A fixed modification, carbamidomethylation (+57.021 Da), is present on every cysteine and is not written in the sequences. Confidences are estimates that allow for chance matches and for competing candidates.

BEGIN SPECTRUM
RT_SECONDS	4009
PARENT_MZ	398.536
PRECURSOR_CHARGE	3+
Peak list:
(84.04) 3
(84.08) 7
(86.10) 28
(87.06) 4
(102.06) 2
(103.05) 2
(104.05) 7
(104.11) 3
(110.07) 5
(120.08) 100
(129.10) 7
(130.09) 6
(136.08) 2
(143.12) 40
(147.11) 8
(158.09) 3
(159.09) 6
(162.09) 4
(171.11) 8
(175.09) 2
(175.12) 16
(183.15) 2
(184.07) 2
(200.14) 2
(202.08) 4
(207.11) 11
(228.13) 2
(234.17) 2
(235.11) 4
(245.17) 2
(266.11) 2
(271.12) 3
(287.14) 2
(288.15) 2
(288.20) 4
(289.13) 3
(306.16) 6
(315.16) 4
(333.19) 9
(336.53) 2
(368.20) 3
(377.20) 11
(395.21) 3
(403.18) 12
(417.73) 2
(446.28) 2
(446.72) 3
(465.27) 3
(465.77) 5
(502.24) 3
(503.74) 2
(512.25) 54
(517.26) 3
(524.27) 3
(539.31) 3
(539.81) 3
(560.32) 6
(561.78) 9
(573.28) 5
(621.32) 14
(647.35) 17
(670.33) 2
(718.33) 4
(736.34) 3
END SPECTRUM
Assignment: AVMRDPFAMR (99%)
Modifications: none
Chemical formula: C51H84N16O13S2
Monoisotopic mass: 1192.5845 Da
Intensity explained: 62%
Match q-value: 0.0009
Precursor neutral mass: 1192.586 Da
Order not fixed by the main ion series: none
Peak annotations: 104.05 Imm-M | 120.08 Imm-F | 143.12 a2 | 158.09 y1-NH3 | 171.11 b2 | 175.12 y1 | 287.14 b5^2 | 288.15 y2-H2O | 289.13 y2-NH3 | 306.16 y2 | 377.20 y3 | 403.18 internal MRD | 446.72 y7^2 | 502.24 internal VMRD | 503.74 y8-NH3^2 | 512.25 y8^2 | 524.27 y4 | 561.78 y9^2 | 573.28 b5 | 621.32 y5 | 670.33 b6 | 718.33 y6-H2O | 736.34 y6

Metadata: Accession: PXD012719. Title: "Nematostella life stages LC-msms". Sample origin: Nematostella vectensis. The study compares proteomes, especially toxin abundances, across life stages of the sea anemone Nematostella vectensis. Unfertilized eggs (4 replicates) were re-run separately from other stages to avoid carry-over of abundant adult toxins, and one adult female sample was re-run for comparability with the earlier dataset. The digestion used trypsin. Fragmentation by HCD; spectra measured on Q Exactive.